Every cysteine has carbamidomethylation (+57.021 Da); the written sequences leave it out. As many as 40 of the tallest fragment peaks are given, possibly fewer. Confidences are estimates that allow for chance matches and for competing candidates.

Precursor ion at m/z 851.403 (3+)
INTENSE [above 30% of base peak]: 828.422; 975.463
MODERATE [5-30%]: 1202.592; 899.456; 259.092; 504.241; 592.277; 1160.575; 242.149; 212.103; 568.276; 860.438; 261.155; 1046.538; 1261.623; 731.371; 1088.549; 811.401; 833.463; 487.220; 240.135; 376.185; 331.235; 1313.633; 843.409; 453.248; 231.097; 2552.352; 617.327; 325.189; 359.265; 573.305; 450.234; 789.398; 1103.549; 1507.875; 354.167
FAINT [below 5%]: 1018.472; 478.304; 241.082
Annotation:
y2 261.155
y3 376.185
y4 504.241
y5 617.327
y6 731.371
y7 828.422
y8 899.456
y8 2+ 450.234
y9 1046.538
y10 1103.549
y11 1160.575
y4-NH3 487.220
y7-NH3 811.401
b2-H2O 240.135
b5-H2O 573.305
internal PN 212.103
internal IQ 242.149
internal PNI 325.189
internal PNIQ 453.248
internal PNIQD 568.276
Best match: EKYGIDATNVGDEGGFAPNIQDNK
Assignment confidence: fairly high
PTMs: none; Intensity explained: 59%; Bonds covered: 10 of 23; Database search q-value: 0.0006; From protein: Enolase (NEMVEDRAFT_v1g229475, A7S5Z0); Position in protein: 198-221; Protein's organism: Nematostella vectensis; Precursor neutral mass: 2551.187 Da

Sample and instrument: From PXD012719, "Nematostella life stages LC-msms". Taxonomy: Nematostella vectensis. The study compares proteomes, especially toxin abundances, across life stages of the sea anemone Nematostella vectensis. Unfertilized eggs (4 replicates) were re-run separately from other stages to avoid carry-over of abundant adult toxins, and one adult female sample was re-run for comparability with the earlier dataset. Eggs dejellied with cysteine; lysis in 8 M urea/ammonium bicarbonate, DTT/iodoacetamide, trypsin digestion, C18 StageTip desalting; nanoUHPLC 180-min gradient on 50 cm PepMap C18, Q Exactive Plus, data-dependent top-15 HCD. The proteins underwent trypsin digestion. Charge deconvolution was applied to those fragments whose charge was readable.